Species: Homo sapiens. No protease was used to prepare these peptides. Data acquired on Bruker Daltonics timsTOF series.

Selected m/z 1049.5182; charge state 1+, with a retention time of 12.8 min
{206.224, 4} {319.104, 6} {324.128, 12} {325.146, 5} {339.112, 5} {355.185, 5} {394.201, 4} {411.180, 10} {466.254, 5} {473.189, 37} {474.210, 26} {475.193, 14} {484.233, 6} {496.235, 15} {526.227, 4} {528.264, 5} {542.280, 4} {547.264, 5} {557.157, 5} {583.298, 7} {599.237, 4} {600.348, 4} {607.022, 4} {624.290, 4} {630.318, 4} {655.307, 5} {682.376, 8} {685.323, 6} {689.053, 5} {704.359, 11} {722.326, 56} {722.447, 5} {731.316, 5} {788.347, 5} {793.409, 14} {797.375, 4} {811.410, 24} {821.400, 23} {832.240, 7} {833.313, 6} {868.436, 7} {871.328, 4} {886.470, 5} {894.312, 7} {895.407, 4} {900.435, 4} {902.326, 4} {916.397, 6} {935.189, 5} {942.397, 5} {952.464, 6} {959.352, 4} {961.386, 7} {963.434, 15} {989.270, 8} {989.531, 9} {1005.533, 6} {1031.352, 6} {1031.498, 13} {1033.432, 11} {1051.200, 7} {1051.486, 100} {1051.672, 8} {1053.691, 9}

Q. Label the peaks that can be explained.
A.
496.24 → y4
722.33 → y6 +PE
821.40 → y7 +V
682.38 → b6
811.41 → b7 +E
868.44 → b8 +G
793.41 → b7-H2O
1031.50 → parent-H2O
484.23 → internal PEKE

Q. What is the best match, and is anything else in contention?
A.
1. VEVPEKEGY 0.99

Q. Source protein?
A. UV-stimulated scaffold protein A (UVSSA, Q2YD98), residues 409 to 417.

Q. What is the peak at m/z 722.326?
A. Peak m/z 722.326 -> y6: the last 6 residues (PEKEGY), charge 1+.

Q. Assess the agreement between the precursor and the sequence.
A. Against the calculated m/z of 1049.5150, the error is +3.1 ppm.